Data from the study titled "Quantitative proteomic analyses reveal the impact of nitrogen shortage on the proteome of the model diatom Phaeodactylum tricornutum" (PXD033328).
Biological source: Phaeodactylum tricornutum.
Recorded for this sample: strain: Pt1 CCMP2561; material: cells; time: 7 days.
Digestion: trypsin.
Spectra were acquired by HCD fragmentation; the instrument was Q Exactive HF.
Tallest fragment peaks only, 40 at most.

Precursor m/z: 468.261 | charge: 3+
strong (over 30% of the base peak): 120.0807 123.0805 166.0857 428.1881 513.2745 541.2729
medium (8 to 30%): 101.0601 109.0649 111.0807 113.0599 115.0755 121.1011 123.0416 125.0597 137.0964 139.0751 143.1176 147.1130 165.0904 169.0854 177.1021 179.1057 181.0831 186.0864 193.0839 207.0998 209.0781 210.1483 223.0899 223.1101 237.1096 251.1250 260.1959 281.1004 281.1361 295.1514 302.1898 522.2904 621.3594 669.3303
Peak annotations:
428.1881 b3
120.0807 immonium F
541.2729 b4
513.2745 a4
669.3303 b6
147.1130 y1
260.1959 y2
621.3594 y5
522.2904 y4
ID: (ac)-RDNIAGLVDFLK (confidence 0.85); else something else (confidence 0.15)
Modified residues: acetylation on the N-terminus | Chemical formula: C63H103N17O19 | Calculated monoisotopic mass: 1401.7616 Da | Species: Phaeodactylum tricornutum | Measured neutral mass: 1401.761 Da